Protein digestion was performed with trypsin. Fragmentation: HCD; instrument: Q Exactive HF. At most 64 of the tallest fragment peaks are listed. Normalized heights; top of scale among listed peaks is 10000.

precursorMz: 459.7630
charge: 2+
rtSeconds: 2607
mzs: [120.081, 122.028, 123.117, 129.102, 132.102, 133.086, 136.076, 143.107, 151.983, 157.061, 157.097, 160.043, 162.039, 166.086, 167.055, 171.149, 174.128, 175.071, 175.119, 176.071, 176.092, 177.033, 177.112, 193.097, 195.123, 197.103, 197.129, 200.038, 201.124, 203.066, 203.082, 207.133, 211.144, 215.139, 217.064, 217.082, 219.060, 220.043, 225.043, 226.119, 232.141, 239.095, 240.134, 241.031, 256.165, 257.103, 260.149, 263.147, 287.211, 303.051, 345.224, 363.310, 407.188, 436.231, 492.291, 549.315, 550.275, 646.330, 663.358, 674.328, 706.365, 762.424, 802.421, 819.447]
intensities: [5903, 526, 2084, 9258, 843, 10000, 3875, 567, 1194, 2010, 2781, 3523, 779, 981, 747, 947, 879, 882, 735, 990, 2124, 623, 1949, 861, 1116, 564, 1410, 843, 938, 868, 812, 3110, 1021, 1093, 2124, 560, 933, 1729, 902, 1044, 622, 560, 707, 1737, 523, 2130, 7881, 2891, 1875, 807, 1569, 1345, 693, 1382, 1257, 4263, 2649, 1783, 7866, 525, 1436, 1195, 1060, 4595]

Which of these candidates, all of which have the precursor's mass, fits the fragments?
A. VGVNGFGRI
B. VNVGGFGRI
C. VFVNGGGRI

Select A (VGVNGFGRI). The b and y ions that match come to 9 for A, 5 for B and 3 for C.

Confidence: 0.99
Explained peaks: y1 132.10, y3 345.22, y4 492.29, y5 549.32, y6 663.36, y7 762.42, y8 819.45, b2 157.10, b3 256.17, y6-NH3 646.33, y8-NH3 802.42, a2 129.10, imm F 120.08